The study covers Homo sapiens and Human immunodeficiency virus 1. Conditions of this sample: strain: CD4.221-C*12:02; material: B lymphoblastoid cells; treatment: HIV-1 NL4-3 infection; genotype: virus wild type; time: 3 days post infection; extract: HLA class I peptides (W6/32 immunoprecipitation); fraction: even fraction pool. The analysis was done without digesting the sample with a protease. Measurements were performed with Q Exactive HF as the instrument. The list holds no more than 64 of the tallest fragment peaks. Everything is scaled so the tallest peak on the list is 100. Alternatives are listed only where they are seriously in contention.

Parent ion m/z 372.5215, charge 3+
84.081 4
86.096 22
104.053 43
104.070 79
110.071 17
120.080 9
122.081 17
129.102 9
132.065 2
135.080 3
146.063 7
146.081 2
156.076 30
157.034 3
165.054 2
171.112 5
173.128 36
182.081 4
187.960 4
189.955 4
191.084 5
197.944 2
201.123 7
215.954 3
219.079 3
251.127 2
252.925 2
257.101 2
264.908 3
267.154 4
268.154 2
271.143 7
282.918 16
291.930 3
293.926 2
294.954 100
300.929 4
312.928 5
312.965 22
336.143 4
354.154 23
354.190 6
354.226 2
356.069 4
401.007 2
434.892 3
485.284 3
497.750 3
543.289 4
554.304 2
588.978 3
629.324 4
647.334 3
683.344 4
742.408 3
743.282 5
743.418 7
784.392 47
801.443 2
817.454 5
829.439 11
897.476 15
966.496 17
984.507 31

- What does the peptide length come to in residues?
  Number of residues: 9.

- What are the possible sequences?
  MSITERLEH, 99%

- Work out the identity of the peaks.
  * 86.10 = L/I immonium
* 104.05 = M immonium
* 110.07 = H immonium
* 156.08 = y1+
* 191.08 = a2+
* 219.08 = b2+
* 554.30 = y4+
* 683.34 = y5+
* 784.39 = y6+
* 897.48 = y7+
* 966.50 = y8-H2O+
* 984.51 = y8+

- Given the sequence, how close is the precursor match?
  theoretical_mz=372.5220; error=-1.3 ppm.

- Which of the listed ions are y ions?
  y1, y4, y5, y6, y7 and y8.

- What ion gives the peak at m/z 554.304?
  m/z 554.304: y4+, the last 4 residues (RLEH), charge 1+.